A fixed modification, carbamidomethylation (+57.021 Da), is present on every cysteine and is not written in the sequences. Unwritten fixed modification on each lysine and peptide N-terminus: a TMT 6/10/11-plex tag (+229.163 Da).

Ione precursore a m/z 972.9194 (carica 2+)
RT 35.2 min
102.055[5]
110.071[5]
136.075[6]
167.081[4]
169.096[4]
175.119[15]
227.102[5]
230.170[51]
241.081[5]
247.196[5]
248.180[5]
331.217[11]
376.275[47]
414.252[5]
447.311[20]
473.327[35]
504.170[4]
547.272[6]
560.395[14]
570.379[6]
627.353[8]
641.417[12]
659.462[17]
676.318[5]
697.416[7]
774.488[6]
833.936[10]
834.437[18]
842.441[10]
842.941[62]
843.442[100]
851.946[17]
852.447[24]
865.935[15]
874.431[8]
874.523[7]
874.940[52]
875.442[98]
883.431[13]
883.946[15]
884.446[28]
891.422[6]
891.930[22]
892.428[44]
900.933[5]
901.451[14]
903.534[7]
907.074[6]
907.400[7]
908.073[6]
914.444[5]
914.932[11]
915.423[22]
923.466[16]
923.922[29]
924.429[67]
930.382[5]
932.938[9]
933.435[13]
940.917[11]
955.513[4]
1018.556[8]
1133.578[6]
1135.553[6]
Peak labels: 376.28: y1, 447.31: y2, 560.40: y3, 659.46: y4, 774.49: y5, 903.53: y6, 1018.56: y7, 1133.58: y8, 331.22: b1, 414.25: b2-CH4SO, 547.27: b3-H3PO4, 923.92: precursor-H3PO4^2, 940.92: precursor-CH4SO^2, 102.06: immonium E, 230.17: intact tag
Best candidate: TM[+15.9949]S[+79.9663]S[+79.9663]DDEDVLAK [0.95]
Mods: oxidation on M2, phosphorylation on S3 and phosphorylation on S4
Molecular formula: C68[13C]8H129N15[15N]2O35P2S
Precursor error: +0.0 ppm
Explained intensity: 22%
Observed mass: 1943.824 Da

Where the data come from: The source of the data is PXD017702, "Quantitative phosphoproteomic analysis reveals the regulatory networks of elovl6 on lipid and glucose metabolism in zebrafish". Derived from Danio rerio. Recorded for this sample: material: liver; extract: IMAC phosphopeptide enrichment; tmt mix: wild type and elovl6 knockout livers. Digestion protease: trypsin. Fragmentation: HCD; instrument: Q Exactive Plus.